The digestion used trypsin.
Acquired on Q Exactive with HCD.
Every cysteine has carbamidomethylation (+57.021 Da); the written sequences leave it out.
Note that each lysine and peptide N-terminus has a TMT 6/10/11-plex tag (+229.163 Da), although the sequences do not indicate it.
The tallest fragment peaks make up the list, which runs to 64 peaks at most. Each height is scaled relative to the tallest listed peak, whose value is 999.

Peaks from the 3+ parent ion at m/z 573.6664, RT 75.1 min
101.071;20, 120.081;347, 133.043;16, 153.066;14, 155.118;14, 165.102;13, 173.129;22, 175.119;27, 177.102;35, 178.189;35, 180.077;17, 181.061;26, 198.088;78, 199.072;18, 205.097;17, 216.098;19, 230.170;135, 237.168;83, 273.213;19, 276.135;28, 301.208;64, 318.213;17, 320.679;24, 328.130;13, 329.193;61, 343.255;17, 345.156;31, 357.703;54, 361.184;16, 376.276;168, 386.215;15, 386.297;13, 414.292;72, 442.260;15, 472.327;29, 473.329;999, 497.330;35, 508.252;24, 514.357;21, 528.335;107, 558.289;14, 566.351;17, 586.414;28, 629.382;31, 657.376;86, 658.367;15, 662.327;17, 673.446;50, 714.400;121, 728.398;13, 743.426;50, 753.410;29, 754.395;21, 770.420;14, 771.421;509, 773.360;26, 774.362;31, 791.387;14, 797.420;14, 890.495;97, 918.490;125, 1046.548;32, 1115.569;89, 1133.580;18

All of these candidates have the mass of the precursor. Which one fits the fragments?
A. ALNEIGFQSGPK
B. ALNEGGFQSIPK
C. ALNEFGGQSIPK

Choose B, ALNEGGFQSIPK.

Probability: 0.99
Assigned peaks: y1 at 376.28; y2 at 473.33; y2++ at 237.17; y3 at 586.41; y4 at 673.45; b1 at 301.21; b2 at 414.29; b3 at 528.34; b4 at 657.38; b5 at 714.40; b6 at 771.42; b7 at 918.49; b8 at 1046.55; b9 at 1133.58; b6-H2O at 753.41; b6-NH3 at 754.40; b9-H2O at 1115.57; a1 at 273.21; a2 at 386.30; a4 at 629.38; a6 at 743.43; a7 at 890.50; internal GF-CO at 177.10; internal QS-H2O at 198.09; internal GF at 205.10; internal QS at 216.10; internal FQ at 276.14; imm Q at 101.07; imm F at 120.08; intact tag at 230.17